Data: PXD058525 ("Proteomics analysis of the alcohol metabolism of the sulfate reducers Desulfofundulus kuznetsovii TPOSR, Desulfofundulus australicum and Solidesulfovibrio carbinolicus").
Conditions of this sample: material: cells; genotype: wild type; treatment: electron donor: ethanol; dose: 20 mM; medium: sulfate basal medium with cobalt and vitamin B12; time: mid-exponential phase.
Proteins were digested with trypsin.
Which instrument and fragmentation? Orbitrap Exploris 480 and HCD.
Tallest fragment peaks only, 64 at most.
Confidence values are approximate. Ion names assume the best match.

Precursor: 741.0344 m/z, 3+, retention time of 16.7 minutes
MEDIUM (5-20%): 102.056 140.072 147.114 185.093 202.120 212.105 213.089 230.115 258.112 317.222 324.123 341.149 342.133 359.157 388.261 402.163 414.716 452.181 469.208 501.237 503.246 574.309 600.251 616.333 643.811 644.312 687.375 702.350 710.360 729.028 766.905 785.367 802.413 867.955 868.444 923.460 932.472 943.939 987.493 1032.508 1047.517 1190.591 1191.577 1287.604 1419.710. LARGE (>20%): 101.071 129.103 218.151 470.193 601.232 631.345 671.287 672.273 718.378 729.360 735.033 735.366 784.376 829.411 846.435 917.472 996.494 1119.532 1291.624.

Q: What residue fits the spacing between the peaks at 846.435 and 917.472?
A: They sit 71.037 apart, and that matches alanine (A) (residue mass 71.037).

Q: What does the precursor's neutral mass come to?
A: A neutral mass of 2220.081 Da follows from (m/z − 1.00728) × 3.

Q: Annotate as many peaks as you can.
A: [(147.114, "y1"), (218.151, "y2"), (317.222, "y3"), (388.261, "y4"), (631.345, "y7"), (718.378, "y8"), (846.435, "y9"), (917.472, "y10"), (1032.508, "y11"), (1119.532, "y12"), (1190.591, "y13"), (1291.624, "y14"), (1419.710, "y15"), (710.360, "y15^2"), (766.905, "y16^2"), (802.413, "y17^2"), (867.955, "y18^2"), (996.494, "y20^2"), (230.115, "b2"), (359.157, "b3"), (129.103, "y1-H2O"), (829.411, "y9-NH3"), (414.716, "y9-H2O^2"), (923.460, "y19-NH3^2"), (987.493, "y20-H2O^2"), (212.105, "b2-H2O"), (213.089, "b2-NH3"), (341.149, "b3-H2O"), (342.133, "b3-NH3"), (469.208, "b4-H2O"), (470.193, "b4-NH3"), (600.251, "b5-H2O"), (601.232, "b5-NH3"), (671.287, "b6-H2O"), (672.273, "b6-NH3"), (784.376, "b7-H2O"), (785.367, "b7-NH3"), (1287.604, "b12-NH3"), (643.811, "b12-H2O^2"), (644.312, "b12-NH3^2"), (943.939, "b19-H2O^2"), (101.071, "a1"), (202.120, "a2"), (735.033, "prec-H2O^3"), (735.366, "prec-NH3^3"), (258.112, "internal-EQ"), (402.163, "internal-SDAQ"), (102.056, "E immonium")]

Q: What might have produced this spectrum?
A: QTEQMALKTASDAQSGGEAVAK, 0.99

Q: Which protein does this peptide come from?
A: Methyl-accepting chemotaxis protein (C3Y92_09005, A0A4P6HKB3, Solidesulfovibrio carbinolicus), residues 451 to 472.

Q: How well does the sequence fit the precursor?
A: The calculated m/z is 741.0304, so the error is +5.5 ppm.